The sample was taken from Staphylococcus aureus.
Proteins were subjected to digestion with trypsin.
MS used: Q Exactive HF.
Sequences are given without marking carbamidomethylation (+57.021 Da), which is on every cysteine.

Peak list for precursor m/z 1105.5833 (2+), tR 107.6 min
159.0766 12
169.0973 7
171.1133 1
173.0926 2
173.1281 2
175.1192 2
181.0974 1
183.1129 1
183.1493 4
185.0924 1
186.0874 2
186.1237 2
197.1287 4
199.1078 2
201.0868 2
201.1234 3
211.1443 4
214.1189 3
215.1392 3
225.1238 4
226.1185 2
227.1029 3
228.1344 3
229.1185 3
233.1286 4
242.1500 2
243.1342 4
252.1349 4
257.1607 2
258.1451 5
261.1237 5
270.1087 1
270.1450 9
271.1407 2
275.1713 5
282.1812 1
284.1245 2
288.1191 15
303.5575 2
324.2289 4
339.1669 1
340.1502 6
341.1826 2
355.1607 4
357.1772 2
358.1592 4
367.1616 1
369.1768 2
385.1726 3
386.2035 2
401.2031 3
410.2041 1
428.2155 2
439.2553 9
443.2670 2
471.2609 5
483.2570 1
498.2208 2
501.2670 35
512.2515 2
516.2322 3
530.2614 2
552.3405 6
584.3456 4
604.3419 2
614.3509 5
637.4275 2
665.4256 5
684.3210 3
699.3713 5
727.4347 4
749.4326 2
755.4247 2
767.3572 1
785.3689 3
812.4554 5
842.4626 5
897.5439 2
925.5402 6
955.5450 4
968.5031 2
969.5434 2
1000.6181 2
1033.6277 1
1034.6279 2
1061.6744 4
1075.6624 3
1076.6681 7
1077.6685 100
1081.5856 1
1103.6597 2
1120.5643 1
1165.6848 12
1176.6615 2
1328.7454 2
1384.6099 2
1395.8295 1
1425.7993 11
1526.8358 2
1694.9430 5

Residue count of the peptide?
Residue count: 20.

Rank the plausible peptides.
SAELDPATPYPIIDLLPEQK
Confidence: secure, 99%

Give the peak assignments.
275.1713 y2, 501.2670 y4, 614.3509 y5, 727.4347 y6, 842.4626 y7, 955.5450 y8, 1165.6848 y10, 1328.7454 y11, 1425.7993 y12, 1526.8358 y13, 1694.9430 y15, 159.0766 b2, 288.1191 b3, 401.2031 b4, 516.2322 b5, 684.3210 b7, 785.3689 b8, 257.1607 y2-18, 258.1451 y2-17, 386.2035 y3-18, 483.2570 y4-18, 270.1087 b3-18, 498.2208 b5-18, 767.3572 b8-18, 252.1349 PAT-18 internal, 270.1450 PAT internal, 284.1245 DPA internal, 324.2289 PII internal, 340.1502 ELD-18 internal, 355.1607 PEQ internal, 358.1592 ELD internal, 385.1726 DPAT internal, 439.2553 PIID internal, 471.2609 PYPI internal, 530.2614 PATPY internal, 552.3405 PIIDL internal, 584.3456 PYPII internal, 665.4256 PIIDLL internal, 699.3713 PYPIID internal

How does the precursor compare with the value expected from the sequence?
Referenced to the computed m/z of 1105.5832, the error is +0.1 ppm.

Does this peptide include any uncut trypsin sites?
Missed sites: 0.